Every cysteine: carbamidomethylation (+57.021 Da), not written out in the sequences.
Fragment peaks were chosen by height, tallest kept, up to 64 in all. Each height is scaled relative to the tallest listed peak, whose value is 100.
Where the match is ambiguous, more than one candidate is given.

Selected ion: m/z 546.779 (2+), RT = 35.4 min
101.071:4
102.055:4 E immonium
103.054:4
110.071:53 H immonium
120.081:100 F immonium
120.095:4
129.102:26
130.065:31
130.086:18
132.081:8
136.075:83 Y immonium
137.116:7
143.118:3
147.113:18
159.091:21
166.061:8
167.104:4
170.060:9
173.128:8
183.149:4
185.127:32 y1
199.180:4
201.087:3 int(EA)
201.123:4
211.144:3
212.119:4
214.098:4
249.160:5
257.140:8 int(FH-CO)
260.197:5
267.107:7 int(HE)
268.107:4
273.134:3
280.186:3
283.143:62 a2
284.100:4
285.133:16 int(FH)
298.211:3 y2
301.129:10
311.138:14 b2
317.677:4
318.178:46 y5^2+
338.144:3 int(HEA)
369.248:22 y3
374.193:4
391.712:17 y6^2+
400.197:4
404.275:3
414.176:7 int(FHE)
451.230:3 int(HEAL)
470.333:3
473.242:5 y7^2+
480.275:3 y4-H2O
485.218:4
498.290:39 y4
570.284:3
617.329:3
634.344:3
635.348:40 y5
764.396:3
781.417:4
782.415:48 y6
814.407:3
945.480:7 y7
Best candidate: FYFHEALR[+10.0083]
Confidence: 99%
Could also be: n/a
Formula: C47[13C]6H71N9[15N]4O12; Calculated mass: 1091.5428 Da; Matched intensity: 70%; Bonds covered: 7 of 7; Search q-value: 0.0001; Measured neutral mass: 1091.543 Da; Residues the ladder does not order: none

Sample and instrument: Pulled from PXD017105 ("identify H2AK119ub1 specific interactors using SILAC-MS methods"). organism=Homo sapiens. The sample: strain: HEK293T; material: nuclear extract pull-down; extract: mononucleosome pull-down, in-gel digest; bait: H2AK119ub1 mononucleosome and unmodified H2A mononucleosome mixed. The peptides come from proteins digested with trypsin. The instrument in this experiment was Q Exactive; ions were fragmented by HCD.